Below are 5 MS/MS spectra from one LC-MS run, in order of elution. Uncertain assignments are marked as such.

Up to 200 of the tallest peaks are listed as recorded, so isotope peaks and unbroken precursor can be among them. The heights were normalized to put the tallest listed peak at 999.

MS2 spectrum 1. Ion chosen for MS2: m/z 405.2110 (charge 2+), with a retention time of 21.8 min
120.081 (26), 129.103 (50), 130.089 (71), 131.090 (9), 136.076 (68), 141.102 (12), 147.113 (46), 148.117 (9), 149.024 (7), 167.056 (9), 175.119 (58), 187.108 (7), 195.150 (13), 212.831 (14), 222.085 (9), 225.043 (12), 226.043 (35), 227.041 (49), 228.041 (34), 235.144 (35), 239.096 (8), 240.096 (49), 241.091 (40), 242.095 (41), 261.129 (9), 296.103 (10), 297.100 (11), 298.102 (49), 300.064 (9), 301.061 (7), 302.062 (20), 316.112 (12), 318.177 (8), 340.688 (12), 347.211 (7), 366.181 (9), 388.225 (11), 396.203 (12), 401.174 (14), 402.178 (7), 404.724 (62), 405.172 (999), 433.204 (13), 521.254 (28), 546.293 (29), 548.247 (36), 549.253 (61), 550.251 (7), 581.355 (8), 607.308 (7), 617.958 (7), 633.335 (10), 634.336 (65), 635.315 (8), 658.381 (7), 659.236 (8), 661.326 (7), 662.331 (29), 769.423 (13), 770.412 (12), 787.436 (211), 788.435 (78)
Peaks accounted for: nothing assigned
Top hit: no peptide assigned

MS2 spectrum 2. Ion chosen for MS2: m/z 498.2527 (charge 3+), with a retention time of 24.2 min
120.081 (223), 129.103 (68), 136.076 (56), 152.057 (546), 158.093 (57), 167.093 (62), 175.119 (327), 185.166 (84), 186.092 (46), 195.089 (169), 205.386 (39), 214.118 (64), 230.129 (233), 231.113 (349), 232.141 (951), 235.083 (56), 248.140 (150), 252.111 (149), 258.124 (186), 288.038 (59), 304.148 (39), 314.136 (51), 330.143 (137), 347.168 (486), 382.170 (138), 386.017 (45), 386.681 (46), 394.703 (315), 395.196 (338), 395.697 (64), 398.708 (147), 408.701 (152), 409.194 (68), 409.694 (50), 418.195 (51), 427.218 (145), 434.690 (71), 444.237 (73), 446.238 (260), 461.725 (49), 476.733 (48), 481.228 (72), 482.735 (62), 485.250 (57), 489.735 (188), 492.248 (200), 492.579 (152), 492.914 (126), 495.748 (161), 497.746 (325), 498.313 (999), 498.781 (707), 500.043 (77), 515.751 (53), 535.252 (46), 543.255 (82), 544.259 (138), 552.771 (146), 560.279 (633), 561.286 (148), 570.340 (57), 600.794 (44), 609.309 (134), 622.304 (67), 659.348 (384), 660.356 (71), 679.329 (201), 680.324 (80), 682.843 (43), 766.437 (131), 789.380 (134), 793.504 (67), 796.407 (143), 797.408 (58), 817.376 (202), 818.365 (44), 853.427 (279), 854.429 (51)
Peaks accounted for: nothing assigned
Top hit: unidentified

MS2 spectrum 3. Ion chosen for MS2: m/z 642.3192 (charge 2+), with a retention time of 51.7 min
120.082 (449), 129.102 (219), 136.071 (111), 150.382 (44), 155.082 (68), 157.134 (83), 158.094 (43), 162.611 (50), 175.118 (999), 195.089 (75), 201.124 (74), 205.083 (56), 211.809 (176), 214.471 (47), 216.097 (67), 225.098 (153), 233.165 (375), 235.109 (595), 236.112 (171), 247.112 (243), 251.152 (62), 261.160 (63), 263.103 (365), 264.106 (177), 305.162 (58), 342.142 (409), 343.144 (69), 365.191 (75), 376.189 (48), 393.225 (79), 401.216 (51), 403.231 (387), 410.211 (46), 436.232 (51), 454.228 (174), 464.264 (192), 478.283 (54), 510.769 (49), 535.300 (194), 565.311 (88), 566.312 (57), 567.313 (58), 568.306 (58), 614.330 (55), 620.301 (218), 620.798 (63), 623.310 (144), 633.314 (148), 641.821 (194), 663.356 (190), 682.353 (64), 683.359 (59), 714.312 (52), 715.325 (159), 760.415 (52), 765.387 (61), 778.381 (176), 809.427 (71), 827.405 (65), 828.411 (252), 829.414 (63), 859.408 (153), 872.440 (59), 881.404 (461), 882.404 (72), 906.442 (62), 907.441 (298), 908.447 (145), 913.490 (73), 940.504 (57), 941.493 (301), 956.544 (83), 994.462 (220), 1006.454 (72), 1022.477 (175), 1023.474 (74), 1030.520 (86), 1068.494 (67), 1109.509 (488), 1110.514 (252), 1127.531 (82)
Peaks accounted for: nothing assigned
Top hit: unassigned

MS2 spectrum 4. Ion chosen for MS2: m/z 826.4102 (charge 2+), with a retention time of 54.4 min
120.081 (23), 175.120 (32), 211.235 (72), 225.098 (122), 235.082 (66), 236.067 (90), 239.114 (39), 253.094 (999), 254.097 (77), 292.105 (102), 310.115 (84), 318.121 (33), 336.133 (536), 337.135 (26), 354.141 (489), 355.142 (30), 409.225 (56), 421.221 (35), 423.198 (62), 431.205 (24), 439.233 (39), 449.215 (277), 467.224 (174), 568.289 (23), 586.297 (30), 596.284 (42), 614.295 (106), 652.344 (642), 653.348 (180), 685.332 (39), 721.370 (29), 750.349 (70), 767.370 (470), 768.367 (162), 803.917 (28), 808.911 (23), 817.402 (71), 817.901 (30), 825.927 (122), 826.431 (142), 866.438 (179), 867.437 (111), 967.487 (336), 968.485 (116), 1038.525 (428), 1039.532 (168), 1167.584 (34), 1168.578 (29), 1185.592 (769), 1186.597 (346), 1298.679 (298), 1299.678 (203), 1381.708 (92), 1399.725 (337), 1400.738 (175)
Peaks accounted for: nothing assigned
Top hit: not identified
Seems to contain ions of: DHTIFATVNGSVSFR, 2+, precursor 825.92. Ions: y1 175.120, b2 253.094, b3 354.141, b4 467.224, b5 614.295, y6 652.344, b6 685.332

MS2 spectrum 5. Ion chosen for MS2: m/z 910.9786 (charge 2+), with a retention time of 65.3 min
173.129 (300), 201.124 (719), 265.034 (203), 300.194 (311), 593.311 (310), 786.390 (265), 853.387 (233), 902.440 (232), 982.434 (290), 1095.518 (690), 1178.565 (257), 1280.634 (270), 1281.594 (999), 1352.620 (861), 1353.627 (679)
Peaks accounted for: [(201.124, "b2"), (300.194, "b3"), (173.129, "a2"), (1178.565, "y10"), (902.440, "y8")]
Top hit: SIVLETYIFDHDAIGK [0.90]
Chemical formula: C84H129N19O26
Calculated monoisotopic mass: 1819.9356 Da
Cleavages seen: 4 of 15
Looks chimeric with: AGNNLAWLEMEPYTGR, 2+, precursor 911.44. Ions: y7 853.387, y8 982.434, y9 1095.518, y10 1281.594

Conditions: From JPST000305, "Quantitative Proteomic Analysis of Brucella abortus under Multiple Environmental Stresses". Taxonomy: Brucella abortus. Sample conditions: strain: 104-M; material: cells. The proteins were cleaved with trypsin. Note that the instrument was Q Exactive.